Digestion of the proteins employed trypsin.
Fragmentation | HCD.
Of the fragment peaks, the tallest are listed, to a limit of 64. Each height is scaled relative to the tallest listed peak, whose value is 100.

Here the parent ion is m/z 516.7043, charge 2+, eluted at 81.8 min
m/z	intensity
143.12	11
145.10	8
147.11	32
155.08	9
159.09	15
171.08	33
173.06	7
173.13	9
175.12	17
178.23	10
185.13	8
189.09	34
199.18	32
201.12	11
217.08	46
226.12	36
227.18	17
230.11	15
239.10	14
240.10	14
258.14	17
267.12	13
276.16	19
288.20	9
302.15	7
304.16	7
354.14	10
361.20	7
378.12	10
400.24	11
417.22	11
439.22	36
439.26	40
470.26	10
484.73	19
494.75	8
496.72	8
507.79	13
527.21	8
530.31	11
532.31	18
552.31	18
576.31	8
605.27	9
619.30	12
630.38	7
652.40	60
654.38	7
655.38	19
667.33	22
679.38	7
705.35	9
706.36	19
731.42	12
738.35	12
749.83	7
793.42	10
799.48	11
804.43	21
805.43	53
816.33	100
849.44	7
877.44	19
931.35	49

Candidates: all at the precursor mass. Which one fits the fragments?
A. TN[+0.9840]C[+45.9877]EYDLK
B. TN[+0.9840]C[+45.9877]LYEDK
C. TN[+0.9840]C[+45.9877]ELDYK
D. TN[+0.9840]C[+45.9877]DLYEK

D, namely TN[+0.9840]C[+45.9877]DLYEK. Matched b and y ion counts: 5 for A, 5 for B, 5 for C and 8 for D.

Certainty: 0.99
Peak annotations:
147.11  y1
276.16  y2
439.22  y3
552.31  y4
667.33  y5
816.33  y6
931.35  y7
217.08  b2
258.14  y2-H2O
189.09  a2
378.12  internal C[+45.9877]DL